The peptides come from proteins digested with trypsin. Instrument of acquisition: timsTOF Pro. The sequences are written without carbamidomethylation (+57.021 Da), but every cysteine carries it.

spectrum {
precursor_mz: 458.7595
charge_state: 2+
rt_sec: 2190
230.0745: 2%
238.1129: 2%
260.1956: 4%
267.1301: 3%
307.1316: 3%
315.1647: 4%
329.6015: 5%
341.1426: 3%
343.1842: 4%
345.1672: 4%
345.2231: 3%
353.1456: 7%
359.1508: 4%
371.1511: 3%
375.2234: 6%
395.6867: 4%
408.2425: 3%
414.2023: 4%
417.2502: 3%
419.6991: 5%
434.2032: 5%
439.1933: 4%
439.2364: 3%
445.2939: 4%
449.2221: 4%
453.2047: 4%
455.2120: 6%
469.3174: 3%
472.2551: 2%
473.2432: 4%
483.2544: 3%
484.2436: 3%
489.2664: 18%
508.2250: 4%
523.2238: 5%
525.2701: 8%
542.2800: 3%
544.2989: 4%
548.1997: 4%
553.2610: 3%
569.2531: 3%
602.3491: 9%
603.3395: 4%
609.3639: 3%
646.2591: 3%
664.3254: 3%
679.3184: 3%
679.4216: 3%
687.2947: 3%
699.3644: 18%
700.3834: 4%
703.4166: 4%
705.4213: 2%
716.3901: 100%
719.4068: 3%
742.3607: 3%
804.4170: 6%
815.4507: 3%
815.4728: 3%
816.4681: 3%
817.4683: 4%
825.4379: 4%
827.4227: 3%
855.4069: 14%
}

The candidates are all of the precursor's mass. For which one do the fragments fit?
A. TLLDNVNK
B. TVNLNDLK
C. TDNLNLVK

Choose B, TVNLNDLK. Matched ions (b and y): 2 for A, 8 for B and 2 for C.

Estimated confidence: almost certain
Fragment ions:
230.07: internal-ND
260.20: y2
315.16: b3
375.22: y3
408.24: y7²⁺
489.27: y4
525.27: b5-NH3
602.35: y5
699.36: y6-NH3
716.39: y6
815.47: y7